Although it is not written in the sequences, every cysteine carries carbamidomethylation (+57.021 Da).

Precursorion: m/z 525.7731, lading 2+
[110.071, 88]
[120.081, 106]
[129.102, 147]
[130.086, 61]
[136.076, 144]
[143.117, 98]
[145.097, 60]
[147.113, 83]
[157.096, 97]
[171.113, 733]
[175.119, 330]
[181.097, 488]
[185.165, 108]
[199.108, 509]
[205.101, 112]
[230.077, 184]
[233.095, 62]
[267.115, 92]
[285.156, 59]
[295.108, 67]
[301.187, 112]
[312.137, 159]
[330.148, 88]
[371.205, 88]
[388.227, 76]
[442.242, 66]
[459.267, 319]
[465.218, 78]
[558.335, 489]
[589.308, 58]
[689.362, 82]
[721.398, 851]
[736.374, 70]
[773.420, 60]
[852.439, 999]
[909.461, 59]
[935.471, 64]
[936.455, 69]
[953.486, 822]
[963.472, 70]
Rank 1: PTMYVANVR
Probability: 99%
Alternative assignments: none in contention
Molecular formula: C46H75N13O13S
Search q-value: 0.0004
From protein: Ribosome-binding ATPase YchF (ychF, Q1LIG1)
Measured neutral mass: 1049.532 Da
Order not shown by the fragments: N7-V8
Marked peaks: 136.076 is imm(Y), 171.113 is a2, 175.119 is y1, 181.097 is b2-H2O, 199.108 is b2, 205.101 is int(TM-CO), 233.095 is int(TM), 267.115 is int(MY-CO), 285.156 is int(VAN), 295.108 is int(MY), 312.137 is b3-H2O, 330.148 is b3, 371.205 is y3-NH3, 388.227 is y3, 442.242 is y4-NH3, 459.267 is y4, 465.218 is int(MYVA), 558.335 is y5, 721.398 is y6, 852.439 is y7, 935.471 is y8-H2O, 936.455 is y8-NH3, 953.486 is y8

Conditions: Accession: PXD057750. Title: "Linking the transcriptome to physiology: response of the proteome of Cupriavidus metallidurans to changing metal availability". Sample species: Cupriavidus metallidurans CH34. The sample: medium: Tris-buffered mineral salt medium with sodium gluconate. The digest was prepared with trypsin. Fragmentation: HCD; instrument: Orbitrap Exploris 480.